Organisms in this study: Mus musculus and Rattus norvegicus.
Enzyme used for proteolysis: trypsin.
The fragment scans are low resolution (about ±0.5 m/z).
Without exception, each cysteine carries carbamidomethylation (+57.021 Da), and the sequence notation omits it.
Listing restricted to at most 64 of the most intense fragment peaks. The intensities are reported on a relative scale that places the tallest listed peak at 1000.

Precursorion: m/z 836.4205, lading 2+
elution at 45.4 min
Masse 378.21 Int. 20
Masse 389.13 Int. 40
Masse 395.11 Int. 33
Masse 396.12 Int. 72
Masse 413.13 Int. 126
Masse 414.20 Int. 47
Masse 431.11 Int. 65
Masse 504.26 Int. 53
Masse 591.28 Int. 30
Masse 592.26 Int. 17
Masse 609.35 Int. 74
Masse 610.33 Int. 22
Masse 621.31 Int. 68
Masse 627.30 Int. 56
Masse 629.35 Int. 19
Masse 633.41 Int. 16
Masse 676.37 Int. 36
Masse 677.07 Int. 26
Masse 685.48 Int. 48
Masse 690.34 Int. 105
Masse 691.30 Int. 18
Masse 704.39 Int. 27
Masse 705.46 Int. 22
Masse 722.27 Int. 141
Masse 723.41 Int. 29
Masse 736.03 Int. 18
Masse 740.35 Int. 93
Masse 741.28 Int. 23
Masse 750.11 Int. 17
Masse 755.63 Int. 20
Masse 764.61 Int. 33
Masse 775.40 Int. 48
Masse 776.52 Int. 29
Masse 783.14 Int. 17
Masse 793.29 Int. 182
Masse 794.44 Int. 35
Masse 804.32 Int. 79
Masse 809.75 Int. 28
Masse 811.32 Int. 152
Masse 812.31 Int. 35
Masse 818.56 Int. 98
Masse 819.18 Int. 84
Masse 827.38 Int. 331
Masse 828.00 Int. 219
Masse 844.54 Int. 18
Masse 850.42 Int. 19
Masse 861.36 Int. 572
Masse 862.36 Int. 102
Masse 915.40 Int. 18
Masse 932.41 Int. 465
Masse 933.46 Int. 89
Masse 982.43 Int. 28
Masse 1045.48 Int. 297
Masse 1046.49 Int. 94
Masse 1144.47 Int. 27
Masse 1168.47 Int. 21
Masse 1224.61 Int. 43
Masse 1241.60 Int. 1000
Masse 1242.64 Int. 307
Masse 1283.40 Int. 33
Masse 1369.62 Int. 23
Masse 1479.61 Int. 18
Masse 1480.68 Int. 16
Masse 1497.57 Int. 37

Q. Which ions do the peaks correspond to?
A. y3 at 389.13, b5-18 at 413.13, b5 at 431.11, y4 at 504.26, b7-18 at 609.35, y12(2+) at 621.31, b7 at 627.30, y13(2+) at 685.48, y6 at 690.34, y6 13C at 691.30, b8-18 at 722.27, b8 at 740.35, b8 13C at 741.28, b9-18 at 793.29, y7 at 804.32, b9 at 811.32, b9 13C at 812.31, precursor-18(2+) at 827.38, b10-18 at 850.42, y8 at 861.36, y8 13C at 862.36, y9-17 at 915.40, y9 at 932.41, y9 13C at 933.46, b11 at 982.43, y10 at 1045.48, y10 13C at 1046.49, y11 at 1144.47, b13 at 1168.47, y12-17 at 1224.61, y12 at 1241.60, y12 13C at 1242.64, b14 at 1283.40, y13 at 1369.62, b16 at 1497.57

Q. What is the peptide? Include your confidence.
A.
1. GSGTQPVLAGNGEDTIR, 0.99

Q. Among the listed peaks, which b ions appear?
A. b5, b7, b8, b9, b11, b13, b14 and b16.

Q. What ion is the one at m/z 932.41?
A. m/z 932.41, ion y9, the last 9 residues (AGNGEDTIR), charge 1+.

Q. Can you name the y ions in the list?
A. y3, y4, y6, y7, y8, y9, y10, y11, y12 and y13.